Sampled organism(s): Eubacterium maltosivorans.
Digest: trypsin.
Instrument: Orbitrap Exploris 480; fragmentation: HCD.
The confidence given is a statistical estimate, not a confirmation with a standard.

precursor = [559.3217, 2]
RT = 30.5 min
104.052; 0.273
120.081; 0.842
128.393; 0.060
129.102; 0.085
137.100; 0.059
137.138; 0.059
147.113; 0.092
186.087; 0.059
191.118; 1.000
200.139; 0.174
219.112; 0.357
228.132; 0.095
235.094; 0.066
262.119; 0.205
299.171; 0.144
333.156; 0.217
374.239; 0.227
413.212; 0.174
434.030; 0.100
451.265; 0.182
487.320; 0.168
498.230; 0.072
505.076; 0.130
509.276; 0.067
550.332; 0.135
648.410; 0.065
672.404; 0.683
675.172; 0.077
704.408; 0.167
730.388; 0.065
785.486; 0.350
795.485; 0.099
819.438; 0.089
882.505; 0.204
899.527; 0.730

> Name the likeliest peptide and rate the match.
AFNLNALNIK
Confidence: 99%

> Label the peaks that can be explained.
120.081 is imm(F); 129.102 is y_1-H2O; 147.113 is y_1; 186.087 is int(NA); 191.118 is a_2; 200.139 is int(NL-CO); 219.112 is b_2; 228.132 is int(NL); 262.119 is int(FN); 299.171 is int(LNA); 333.156 is b_3; 374.239 is y_3; 413.212 is int(NLNA); 487.320 is y_4; 672.404 is y_6; 785.486 is y_7; 882.505 is y_8-NH3; 899.527 is y_8

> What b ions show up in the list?
b2 and b3.

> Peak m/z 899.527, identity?
The peak at m/z 899.527 is y_8: the last 8 residues (NLNALNIK), charge 1+.